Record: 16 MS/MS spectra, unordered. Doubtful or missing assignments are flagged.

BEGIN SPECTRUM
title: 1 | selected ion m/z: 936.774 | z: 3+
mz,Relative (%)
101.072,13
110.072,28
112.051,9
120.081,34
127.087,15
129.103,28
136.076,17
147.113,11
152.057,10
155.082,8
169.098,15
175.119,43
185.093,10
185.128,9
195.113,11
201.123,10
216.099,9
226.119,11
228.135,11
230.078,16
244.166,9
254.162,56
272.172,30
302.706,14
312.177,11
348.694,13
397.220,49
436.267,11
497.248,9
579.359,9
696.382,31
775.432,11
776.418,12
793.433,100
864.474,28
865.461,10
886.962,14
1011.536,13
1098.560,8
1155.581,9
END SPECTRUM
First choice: RPS[Phospho]IATTSSSQNLDNGSFAPPSSIHR via the M+1 peak
Match probability: 50%
Also possible: RPSIAT[Phospho]TSSSQNLDNGSFAPPSSIHR via the M+1 peak 10%; RPSIATTS[Phospho]SSQNLDNGSFAPPSSIHR via the M+1 peak 10%; RPSIATTSS[Phospho]SQNLDNGSFAPPSSIHR via the M+1 peak 5%
Positional isomers that this scan does not fully resolve.
Peak annotations for the leading candidate: {"101.072": "Q immonium", "110.072": "H immonium", "120.081": "F immonium", "169.098": "internal AP", "175.119": "y1", "185.093": "internal PS", "185.128": "internal IA", "195.113": "internal PP", "201.123": "internal SI", "216.099": "internal SQ", "228.135": "internal NL", "230.078": "internal DN", "254.162": "b2", "312.177": "y2", "348.694": "y6 2+", "397.220": "y7 2+", "436.267": "b4-H3PO4", "696.382": "y6", "775.432": "y7-H2O", "776.418": "y7-NH3", "793.433": "y7", "864.474": "y8", "1011.536": "y9", "1098.560": "y10", "1155.581": "y11"}

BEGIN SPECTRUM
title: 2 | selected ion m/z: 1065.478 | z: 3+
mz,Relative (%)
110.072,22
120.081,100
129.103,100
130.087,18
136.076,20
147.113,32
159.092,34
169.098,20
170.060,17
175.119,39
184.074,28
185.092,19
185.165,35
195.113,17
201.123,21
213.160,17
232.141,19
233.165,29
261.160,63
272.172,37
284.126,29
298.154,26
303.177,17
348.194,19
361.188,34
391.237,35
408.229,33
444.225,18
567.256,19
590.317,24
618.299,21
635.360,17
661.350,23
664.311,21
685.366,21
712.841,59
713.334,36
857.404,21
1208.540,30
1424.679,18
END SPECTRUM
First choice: WKELFADDEEDTLS[Phospho]LLDDSTEASNEIK via the M+1 peak
Match probability: 35%
Also possible: WKELFADDEEDT[Phospho]LSLLDDSTEASNEIK via the M+1 peak 15%; WKELFADDEEDTLSLLDDS[Phospho]TEASNEIK via the M+1 peak 5%
Positional isomers that this scan does not fully resolve.
Peak annotations for the leading candidate: {"120.081": "F immonium", "129.103": "y1-H2O", "130.087": "y1-NH3", "147.113": "y1", "159.092": "W immonium", "298.154": "b2-NH3", "444.225": "b3", "590.317": "y5", "661.350": "y6", "1208.540": "y11"}

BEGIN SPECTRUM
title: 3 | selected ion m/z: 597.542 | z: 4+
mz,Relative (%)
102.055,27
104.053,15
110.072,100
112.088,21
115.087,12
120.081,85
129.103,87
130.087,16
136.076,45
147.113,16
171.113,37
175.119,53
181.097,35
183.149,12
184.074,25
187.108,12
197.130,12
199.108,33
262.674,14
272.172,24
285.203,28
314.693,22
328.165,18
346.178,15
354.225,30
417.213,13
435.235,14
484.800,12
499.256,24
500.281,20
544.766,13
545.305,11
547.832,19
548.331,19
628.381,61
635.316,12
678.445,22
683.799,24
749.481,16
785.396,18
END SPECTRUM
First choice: LRADSNQPHS[Phospho]PTMELPDRLK via the M+2 peak
Match probability: 55%
Peak annotations: {"102.055": "E immonium", "104.053": "M immonium", "110.072": "H immonium", "112.088": "R-NH3 immonium", "129.103": "y1-H2O", "130.087": "y1-NH3", "147.113": "y1", "314.693": "y5 2+", "544.766": "b10-H3PO4 2+", "628.381": "y5", "683.799": "b12-H2O 2+", "785.396": "b7"}

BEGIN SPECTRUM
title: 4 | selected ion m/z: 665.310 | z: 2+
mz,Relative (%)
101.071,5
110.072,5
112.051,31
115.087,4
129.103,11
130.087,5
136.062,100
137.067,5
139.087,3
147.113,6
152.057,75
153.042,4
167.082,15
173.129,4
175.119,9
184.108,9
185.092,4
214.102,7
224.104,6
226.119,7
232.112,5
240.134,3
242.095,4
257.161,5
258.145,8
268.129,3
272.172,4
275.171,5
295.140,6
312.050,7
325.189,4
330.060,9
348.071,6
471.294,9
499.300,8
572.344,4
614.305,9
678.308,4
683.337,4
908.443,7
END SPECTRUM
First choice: S[Phospho]PTTYQTPVQK
Match probability: 65%
Also possible: SPTT[Phospho]YQTPVQK 5%; SPT[Phospho]TYQTPVQK 5%; SPTTYQT[Phospho]PVQK 5%
Positional isomers that this scan does not fully resolve.
Source protein: Coronin (crn, Q7RXM4)
Peak annotations for the leading candidate: {"101.071": "Q immonium", "129.103": "y1-H2O", "130.087": "y1-NH3", "147.113": "y1", "167.082": "b2-H3PO4", "257.161": "y2-H2O", "258.145": "y2-NH3", "268.129": "b3-H3PO4", "275.171": "y2", "471.294": "y4", "572.344": "y5"}

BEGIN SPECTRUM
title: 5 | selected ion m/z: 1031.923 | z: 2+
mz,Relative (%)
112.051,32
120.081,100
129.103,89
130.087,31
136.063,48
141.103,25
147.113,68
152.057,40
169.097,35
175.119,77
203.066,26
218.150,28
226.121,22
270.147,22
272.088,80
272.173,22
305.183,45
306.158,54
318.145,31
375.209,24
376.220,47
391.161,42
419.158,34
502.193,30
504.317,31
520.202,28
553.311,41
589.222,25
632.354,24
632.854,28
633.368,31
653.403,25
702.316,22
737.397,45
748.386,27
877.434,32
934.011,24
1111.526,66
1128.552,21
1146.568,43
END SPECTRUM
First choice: SDS[Phospho]FTSISS[Phospho]IEDEKASAK via the M+1 peak
Match probability: 35%
Also possible: SDSFT[Phospho]SISS[Phospho]IEDEKASAK via the M+1 peak 20%; SDS[Phospho]FTSIS[Phospho]SIEDEKASAK via the M+1 peak 15%; SDSFT[Phospho]SIS[Phospho]SIEDEKASAK via the M+1 peak 10%
Positional isomers that this scan does not fully resolve.
Source protein: Delta 8-(E)-sphingolipid desaturase (NCU02408, Q7S476)
Peak annotations for the leading candidate: {"120.081": "F immonium", "129.103": "y1-H2O", "130.087": "y1-NH3", "147.113": "y1", "203.066": "b2", "218.150": "y2", "272.088": "b3-H3PO4", "305.183": "y3", "376.220": "y4", "419.158": "b4-H3PO4", "504.317": "y5", "520.202": "b5-H3PO4", "633.368": "y6", "748.386": "y7", "877.434": "y8", "1146.568": "y11-H3PO4"}

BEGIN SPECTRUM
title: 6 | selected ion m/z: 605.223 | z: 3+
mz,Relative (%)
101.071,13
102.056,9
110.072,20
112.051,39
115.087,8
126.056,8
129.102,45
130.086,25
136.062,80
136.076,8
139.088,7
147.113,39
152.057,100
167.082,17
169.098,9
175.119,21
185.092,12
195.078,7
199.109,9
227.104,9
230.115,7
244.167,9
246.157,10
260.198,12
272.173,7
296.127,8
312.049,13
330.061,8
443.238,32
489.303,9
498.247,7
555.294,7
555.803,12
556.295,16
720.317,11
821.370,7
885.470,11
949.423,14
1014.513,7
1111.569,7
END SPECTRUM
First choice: S[Phospho]PSMDDSAAADADHDAR via the M+2 peak
Match probability: 30%
Also possible: SPS[Phospho]MDDSAAADADHDAR via the M+2 peak 5%; SPSMDDS[Phospho]AAADADHDAR via the M+2 peak 5%
Positional isomers that this scan does not fully resolve.
Peak annotations for the leading candidate: {"110.072": "H immonium", "167.082": "b2-H3PO4", "175.119": "y1", "246.157": "y2", "498.247": "y4"}

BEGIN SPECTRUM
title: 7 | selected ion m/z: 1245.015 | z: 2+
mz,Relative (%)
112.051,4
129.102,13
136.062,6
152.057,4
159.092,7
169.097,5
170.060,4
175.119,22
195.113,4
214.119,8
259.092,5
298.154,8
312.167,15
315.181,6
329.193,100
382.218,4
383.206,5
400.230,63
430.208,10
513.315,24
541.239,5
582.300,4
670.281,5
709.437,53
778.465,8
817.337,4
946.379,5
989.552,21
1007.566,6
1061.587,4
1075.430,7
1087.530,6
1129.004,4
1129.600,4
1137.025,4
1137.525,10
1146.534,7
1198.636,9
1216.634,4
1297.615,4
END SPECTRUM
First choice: KWDEEEEESS[Phospho]APNS[Phospho]PVLAPGR via the M+2 peak
Match probability: 60%
Also possible: KWDEEEEES[Phospho]SAPNS[Phospho]PVLAPGR via the M+2 peak 35%
Positional isomers that this scan does not fully resolve.
Source protein: Eukaryotic translation initiation factor 3 subunit J (hcr-1, Q7S931)
Peak annotations for the leading candidate: {"159.092": "W immonium", "169.097": "internal AP", "175.119": "y1", "259.092": "internal EE", "298.154": "b2-NH3", "312.167": "y3-NH3", "315.181": "b2", "329.193": "y3", "382.218": "y4-H2O", "383.206": "y4-NH3", "400.230": "y4", "430.208": "b3", "513.315": "y5", "541.239": "b4-H2O", "670.281": "b5-H2O", "709.437": "y7", "817.337": "b6", "946.379": "b7", "989.552": "y10-H3PO4", "1075.430": "b8", "1087.530": "y10"}

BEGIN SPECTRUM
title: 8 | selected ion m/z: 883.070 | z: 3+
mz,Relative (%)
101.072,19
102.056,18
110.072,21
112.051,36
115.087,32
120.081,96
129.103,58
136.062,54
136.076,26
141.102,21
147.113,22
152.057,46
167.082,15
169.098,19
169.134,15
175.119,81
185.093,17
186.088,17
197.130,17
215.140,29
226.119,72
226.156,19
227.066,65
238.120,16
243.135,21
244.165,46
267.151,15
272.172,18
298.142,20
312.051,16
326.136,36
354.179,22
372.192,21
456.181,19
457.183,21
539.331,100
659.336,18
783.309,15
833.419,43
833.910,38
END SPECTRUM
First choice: unknown

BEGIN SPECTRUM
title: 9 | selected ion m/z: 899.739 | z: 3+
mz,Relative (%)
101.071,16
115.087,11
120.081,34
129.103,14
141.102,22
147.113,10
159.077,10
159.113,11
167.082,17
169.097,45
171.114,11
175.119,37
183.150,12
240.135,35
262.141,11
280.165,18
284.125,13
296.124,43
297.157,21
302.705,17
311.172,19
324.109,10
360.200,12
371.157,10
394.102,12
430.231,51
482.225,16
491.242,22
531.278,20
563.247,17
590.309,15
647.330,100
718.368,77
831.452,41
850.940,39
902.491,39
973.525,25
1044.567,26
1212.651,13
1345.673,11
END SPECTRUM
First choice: S[Phospho]VPSEPST[Phospho]PVAASNPAAAAIAGVMANR via the M+1 peak
Match probability: 30%
Also possible: S[Phospho]VPSEPSTPVAAS[Phospho]NPAAAAIAGVMANR via the M+1 peak 20%; S[Phospho]VPSEPS[Phospho]TPVAASNPAAAAIAGVMANR via the M+1 peak 15%; SVPSEPST[Phospho]PVAAS[Phospho]N[Deamidated]PAAAAIAGVMANR 10%
Peak annotations for the leading candidate: {"159.077": "internal AS", "169.097": "b2-H3PO4", "171.114": "internal VA", "175.119": "y1", "240.135": "internal PAA", "311.172": "internal PAAA", "360.200": "y3", "482.225": "b5-H3PO4", "491.242": "y4", "590.309": "y5", "647.330": "y6", "718.368": "y7", "831.452": "y8", "902.491": "y9", "973.525": "y10", "1044.567": "y11", "1212.651": "y13"}

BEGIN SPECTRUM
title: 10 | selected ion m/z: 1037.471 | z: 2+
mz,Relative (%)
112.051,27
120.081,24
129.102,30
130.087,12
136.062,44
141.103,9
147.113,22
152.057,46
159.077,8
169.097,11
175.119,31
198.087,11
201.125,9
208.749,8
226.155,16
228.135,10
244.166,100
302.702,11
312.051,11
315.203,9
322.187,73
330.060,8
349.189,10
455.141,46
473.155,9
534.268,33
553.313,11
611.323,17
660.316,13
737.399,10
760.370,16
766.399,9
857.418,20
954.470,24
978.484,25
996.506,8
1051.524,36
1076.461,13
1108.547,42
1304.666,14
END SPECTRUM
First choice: LNSSAES[Phospho]PVGPPPPEPDFR via the M+1 peak
Match probability: 85%
Also possible: LNSS[Phospho]AESPVGPPPPEPDFR via the M+1 peak 5%; LNS[Phospho]SAESPVGPPPPEPDFR via the M+1 peak 5%
Positional isomers that this scan does not fully resolve.
Mods: phosphorylation on S7
Source protein: Ser/Thr protein phosphatase (NCU07590, Q7SBG6)
Residues the ladder does not order: L1-N2, S3-S7, P8-V9, P14-E15, P16-D17
Peak annotations for the leading candidate: {"120.081": "F immonium", "175.119": "y1", "228.135": "b2", "322.187": "y2", "349.189": "internal GPPP", "534.268": "y4", "760.370": "y6", "857.418": "y7", "954.470": "y8", "1051.524": "y9", "1108.547": "y10", "1304.666": "y12"}

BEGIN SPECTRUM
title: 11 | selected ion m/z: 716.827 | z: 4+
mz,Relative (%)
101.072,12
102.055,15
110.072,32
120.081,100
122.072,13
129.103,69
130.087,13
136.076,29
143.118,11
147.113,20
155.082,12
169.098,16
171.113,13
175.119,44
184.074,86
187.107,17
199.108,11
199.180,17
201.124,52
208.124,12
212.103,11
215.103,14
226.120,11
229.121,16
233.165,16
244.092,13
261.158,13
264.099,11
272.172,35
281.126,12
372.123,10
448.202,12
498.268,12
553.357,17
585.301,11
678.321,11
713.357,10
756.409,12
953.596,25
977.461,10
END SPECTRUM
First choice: DIFEVIRHDDDLETSST[Phospho]PGASPEPR via the M+1 peak
Match probability: 40%
Also possible: DIFEVIRHDDDLETSS[Phospho]TPGASPEPR via the M+1 peak 20%; DIFEVIRHDDDLETS[Phospho]STPGASPEPR via the M+1 peak 15%; DIFEVIRHDDDLET[Phospho]SSTPGASPEPR via the M+1 peak 10%
Positional isomers that this scan does not fully resolve.
Source protein: DNA repair protein rad5 (mus-41, Q7S1P9)
Peak annotations for the leading candidate: {"102.055": "E immonium", "110.072": "H immonium", "120.081": "F immonium", "175.119": "y1", "201.124": "a2", "226.120": "internal PGA", "229.121": "b2", "272.172": "y2", "498.268": "y4", "585.301": "y5", "678.321": "b11 2+", "713.357": "y7"}

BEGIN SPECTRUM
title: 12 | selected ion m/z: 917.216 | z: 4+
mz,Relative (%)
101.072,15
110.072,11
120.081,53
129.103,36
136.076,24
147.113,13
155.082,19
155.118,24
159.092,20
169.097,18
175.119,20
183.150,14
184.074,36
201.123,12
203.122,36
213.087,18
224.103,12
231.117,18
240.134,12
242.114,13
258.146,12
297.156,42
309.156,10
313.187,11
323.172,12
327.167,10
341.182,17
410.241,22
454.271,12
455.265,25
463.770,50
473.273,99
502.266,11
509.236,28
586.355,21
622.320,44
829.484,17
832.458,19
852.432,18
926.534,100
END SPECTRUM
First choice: VMPDPAQIPLPESS[Phospho]PSKDEELSLVVPGSVLPTQK via the M+1 peak
Match probability: 35%
Also possible: VMPDPAQIPLPES[Phospho]SPSKDEELSLVVPGSVLPTQK via the M+1 peak 10%; VMPDPAQIPLPESSPSKDEELS[Phospho]LVVPGSVLPTQK via the M+1 peak 5%; VMPDPAQIPLPESSPS[Phospho]KDEELSLVVPGSVLPTQK via the M+1 peak 5%
Positional isomers that this scan does not fully resolve.
Peak annotations for the leading candidate: {"101.072": "Q immonium", "129.103": "y1-H2O", "147.113": "y1", "155.082": "internal PG", "169.097": "internal PA", "201.123": "internal LS", "203.122": "a2", "213.087": "internal PD", "224.103": "internal PGS-H2O", "231.117": "b2", "242.114": "internal PGS", "258.146": "y2-NH3", "297.156": "internal PAQ", "309.156": "internal PTQ-H2O", "313.187": "internal AQI", "327.167": "internal PTQ", "341.182": "internal VPGS", "410.241": "internal PAQI", "454.271": "internal PGSVL", "455.265": "y4-H2O", "463.770": "y9 2+", "473.273": "y4", "509.236": "internal PDPAQ", "586.355": "y5", "622.320": "internal PDPAQI", "829.484": "y8", "852.432": "b8", "926.534": "y9"}

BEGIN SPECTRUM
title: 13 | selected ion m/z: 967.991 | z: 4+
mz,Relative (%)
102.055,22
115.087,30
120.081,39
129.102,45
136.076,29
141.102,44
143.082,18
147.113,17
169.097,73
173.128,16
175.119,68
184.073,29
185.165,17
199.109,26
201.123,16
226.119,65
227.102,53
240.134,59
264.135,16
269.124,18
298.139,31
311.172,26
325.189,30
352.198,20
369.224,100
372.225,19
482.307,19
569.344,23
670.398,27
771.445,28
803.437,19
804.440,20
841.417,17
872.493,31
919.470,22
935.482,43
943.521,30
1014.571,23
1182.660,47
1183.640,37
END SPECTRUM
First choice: AGSALFGGGANAGLPQVTTKPTS[Phospho]PPPTEPAAATTTSLPPR via the M+2 peak
Match probability: 40%
Also possible: AGS[Phospho]ALFGGGANAGLPQVTTKPTSPPPTEPAAATTTSLPPR via the M+2 peak 30%; AGSALFGGGANAGLPQVT[Phospho]TKPTSPPPTEPAAATTTSLPPR via the M+2 peak 5%; AGSALFGGGANAGLPQVTT[Phospho]KPTSPPPTEPAAATTTSLPPR via the M+2 peak 5%
Positional isomers that this scan does not fully resolve.
Peak annotations for the leading candidate: {"102.055": "E immonium", "120.081": "F immonium", "175.119": "y1", "240.134": "internal PAA", "269.124": "b4-H2O", "311.172": "internal PAAA", "325.189": "internal PQV", "352.198": "y3-NH3", "369.224": "y3", "482.307": "y4", "569.344": "y5", "670.398": "y6", "771.445": "y7", "872.493": "y8", "935.482": "y38 4+", "943.521": "y9", "1014.571": "y10", "1182.660": "y12"}

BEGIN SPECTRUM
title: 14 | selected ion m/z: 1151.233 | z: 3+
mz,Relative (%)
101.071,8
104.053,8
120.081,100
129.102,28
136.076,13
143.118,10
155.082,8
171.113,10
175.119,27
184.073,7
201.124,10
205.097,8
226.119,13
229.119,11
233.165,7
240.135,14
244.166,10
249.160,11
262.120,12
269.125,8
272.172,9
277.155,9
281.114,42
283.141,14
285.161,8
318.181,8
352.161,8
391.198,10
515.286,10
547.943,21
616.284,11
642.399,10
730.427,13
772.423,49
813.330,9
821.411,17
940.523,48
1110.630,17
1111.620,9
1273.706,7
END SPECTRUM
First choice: LYNPGNT[Phospho]PDSTPGQSVIGINAYGLPSNGPSLLR via the M+2 peak
Match probability: 30%
Also possible: LYNPGNTPDST[Phospho]PGQSVIGINAYGLPSNGPSLLR via the M+2 peak 10%; LYNPGNTPDSTPGQSVIGINAY[Phospho]GLPSNGPSLLR via the M+2 peak 10%; LYNPGNTPDS[Phospho]TPGQSVIGINAYGLPSNGPSLLR via the M+2 peak 5%
Positional isomers that this scan does not fully resolve.
Peak annotations for the leading candidate: {"101.071": "Q immonium", "136.076": "Y immonium", "175.119": "y1", "249.160": "a2", "269.125": "internal NPG", "277.155": "b2", "283.141": "internal PGQ", "391.198": "b3", "642.399": "y6", "940.523": "y9", "1110.630": "y11"}

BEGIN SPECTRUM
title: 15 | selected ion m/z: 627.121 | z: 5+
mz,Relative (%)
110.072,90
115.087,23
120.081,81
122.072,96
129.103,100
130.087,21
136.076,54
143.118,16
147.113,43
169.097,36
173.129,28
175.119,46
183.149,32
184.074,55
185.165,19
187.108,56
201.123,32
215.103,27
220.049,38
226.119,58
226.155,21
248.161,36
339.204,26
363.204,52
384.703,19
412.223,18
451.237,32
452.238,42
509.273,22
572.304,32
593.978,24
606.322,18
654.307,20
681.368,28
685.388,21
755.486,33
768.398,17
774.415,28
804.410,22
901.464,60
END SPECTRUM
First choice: T[Phospho]QSLPPPALPQLVAEQHMPIPPTDKDTK via the M+2 peak
Match probability: 70%
Also possible: TQS[Phospho]LPPPALPQLVAEQHMPIPPTDKDTK via the M+2 peak 20%
Positional isomers that this scan does not fully resolve.
Source protein: Nucleolar essential protein 1 (NCU02428, V5IKE3)
Peak annotations for the leading candidate: {"110.072": "H immonium", "129.103": "y1-H2O", "130.087": "y1-NH3", "147.113": "y1", "248.161": "y2", "339.204": "internal LPQ", "363.204": "internal PPPA", "412.223": "b4-H3PO4", "451.237": "y8 2+", "509.273": "b5-H3PO4", "606.322": "b6-H3PO4", "654.307": "internal PPTDKD", "774.415": "b8-H3PO4", "804.410": "y7", "901.464": "y8"}

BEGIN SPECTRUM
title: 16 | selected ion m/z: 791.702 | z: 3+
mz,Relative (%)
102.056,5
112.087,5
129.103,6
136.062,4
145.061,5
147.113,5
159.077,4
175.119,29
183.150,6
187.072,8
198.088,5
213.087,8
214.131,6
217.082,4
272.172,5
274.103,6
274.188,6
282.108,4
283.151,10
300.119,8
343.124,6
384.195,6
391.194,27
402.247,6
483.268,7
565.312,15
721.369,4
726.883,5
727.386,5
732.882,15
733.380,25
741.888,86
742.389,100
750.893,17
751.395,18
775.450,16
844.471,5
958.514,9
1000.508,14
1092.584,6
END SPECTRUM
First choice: SGESVGTGEVPDSLNS[Phospho]PIYQVR via the M+2 peak
Match probability: 90%
Mods: phosphorylation on S16
Source protein: ZIP metal ion transporter (NCU00029, Q7RY76)
Residues the ladder does not order: S1-G2, S4-S16, P17-I18
Peak annotations: {"102.056": "E immonium", "112.087": "R-NH3 immonium", "145.061": "b2", "175.119": "y1", "274.103": "b3", "274.188": "y2", "282.108": "internal PDS-H2O", "300.119": "internal PDS", "343.124": "b4-H2O", "402.247": "y3", "565.312": "y4", "775.450": "y6", "844.471": "y7-H3PO4", "958.514": "y8-H3PO4", "1000.508": "y19-H3PO4 2+"}

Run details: Sample species: Neurospora crassa. Protein cleavage by trypsin. MS used: Q Exactive.